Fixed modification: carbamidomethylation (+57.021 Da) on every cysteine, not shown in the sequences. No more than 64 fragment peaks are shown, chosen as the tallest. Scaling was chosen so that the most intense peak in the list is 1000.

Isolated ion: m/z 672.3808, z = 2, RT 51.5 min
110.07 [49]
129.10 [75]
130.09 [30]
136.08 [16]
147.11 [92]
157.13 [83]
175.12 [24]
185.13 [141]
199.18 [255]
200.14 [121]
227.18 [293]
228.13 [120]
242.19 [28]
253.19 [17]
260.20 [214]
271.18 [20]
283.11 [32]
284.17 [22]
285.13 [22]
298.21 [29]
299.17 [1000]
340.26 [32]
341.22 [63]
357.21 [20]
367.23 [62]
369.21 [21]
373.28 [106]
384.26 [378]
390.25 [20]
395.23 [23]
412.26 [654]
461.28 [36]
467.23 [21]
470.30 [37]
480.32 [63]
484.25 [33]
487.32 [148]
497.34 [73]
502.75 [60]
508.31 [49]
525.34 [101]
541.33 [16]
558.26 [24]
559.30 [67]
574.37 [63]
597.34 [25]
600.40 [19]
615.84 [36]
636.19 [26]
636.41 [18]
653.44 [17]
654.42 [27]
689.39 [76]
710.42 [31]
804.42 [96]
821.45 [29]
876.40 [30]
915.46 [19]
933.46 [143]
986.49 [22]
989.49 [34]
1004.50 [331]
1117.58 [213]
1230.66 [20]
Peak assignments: 147.11: y1, 390.25: y3, 461.28: y4, 574.37: y5, 689.39: y6, 804.42: y7, 933.46: y8, 467.23: y8++, 1004.50: y9, 502.75: y9++, 1117.58: y10, 559.30: y10++, 1230.66: y11, 615.84: y11++, 227.18: b2, 340.26: b3, 129.10: y1-H2O, 130.09: y1-NH3, 915.46: y8-H2O, 986.49: y9-H2O, 199.18: a2, 298.21: internal LIA
Peptide: ILIAEDDLASRK
Probability correct: 0.99
Modifications: none
Elemental formula: C58H102N16O20
Calculated monoisotopic mass: 1342.7456 Da
Bonds covered: 10 of 11
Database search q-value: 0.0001
Protein match: Stage 0 sporulation protein A homolog (GQ588_04685, A0A857DHM3)
Location: 4-15
Species: Dehalobacter restrictus
Observed mass: 1342.747 Da

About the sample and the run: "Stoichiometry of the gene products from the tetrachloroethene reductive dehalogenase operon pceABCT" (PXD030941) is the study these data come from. Derived from Dehalobacter restrictus. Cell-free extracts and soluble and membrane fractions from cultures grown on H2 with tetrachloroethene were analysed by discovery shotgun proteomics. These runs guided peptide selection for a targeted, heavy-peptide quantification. The digestion used trypsin. Instrument and fragmentation method: Orbitrap Exploris 480, HCD.